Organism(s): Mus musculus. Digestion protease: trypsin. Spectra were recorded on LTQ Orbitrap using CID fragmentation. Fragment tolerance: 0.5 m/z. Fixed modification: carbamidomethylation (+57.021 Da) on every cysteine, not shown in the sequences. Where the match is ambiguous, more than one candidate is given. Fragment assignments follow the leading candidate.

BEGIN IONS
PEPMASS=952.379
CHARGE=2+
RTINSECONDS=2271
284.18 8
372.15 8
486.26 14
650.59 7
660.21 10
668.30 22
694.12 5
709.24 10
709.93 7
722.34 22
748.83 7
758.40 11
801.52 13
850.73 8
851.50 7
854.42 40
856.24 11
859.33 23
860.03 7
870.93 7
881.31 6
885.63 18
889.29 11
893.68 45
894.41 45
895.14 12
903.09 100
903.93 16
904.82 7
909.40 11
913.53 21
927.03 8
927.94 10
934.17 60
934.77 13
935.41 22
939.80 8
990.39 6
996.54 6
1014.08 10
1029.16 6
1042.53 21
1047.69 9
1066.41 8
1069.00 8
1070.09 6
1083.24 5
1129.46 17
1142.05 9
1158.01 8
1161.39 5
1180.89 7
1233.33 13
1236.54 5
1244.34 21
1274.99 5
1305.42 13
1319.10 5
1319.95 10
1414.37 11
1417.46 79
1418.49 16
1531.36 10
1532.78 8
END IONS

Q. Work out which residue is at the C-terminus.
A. K (lysine).

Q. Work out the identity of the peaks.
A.
- 668.30: y(5)+
- 1042.53: y(8)+
- 1129.46: y(9)+
- 1244.34: y(10)+
- 1414.37: y(12)+
- 660.21: b(6)+
- 1236.54: b(11)+
- 1305.42: b(12)-H3PO4+
- 903.09: parent-H3PO4++

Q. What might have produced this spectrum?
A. ECLSGLDSNEMS(+79.97)PQEK
Estimated confidence: 0.90
Could also be: NAWNPSGEGTS(+79.97)PGETYR selected as M+1 [0.05]

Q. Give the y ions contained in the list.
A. y5, y8, y9, y10 and y12.